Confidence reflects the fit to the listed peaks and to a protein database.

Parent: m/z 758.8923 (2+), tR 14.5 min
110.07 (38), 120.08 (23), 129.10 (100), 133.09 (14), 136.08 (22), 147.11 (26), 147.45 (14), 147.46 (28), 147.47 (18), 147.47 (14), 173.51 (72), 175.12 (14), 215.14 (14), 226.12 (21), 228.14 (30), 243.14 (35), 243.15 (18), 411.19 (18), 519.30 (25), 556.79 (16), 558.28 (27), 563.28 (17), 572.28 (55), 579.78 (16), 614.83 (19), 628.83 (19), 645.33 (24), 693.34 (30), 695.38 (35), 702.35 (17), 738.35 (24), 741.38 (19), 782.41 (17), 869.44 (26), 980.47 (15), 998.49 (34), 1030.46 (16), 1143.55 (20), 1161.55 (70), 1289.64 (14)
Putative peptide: INKYESSPSHIEL
Chance of being right: 99%
Modified residues: none
Elemental formula: C67H105N17O23
Theoretical neutral mass: 1515.7569 Da
Precursor error: +8.6 ppm
Explained intensity: 52%
Measured neutral mass: 1515.770 Da
Residues whose order the peaks leave open: P8-H10
Assignments: immonium H 110.07, immonium Y 136.08, b2 228.14, y2-18 243.14, internal NK 243.15, b4 519.30, b10-18^2 563.28, b10^2 572.28, b11^2 628.83, y11^2 645.33, b12^2 693.34, y6 695.38, y12^2 702.35, y7 782.41, y8 869.44, y9-18 980.47, y9 998.49, b10 1143.55, y10 1161.55, y11 1289.64

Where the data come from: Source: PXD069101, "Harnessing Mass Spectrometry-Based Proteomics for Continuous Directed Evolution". organism=Saccharomyces cerevisiae. Protease for the digest: trypsin. The spectra were recorded with HCD fragmentation.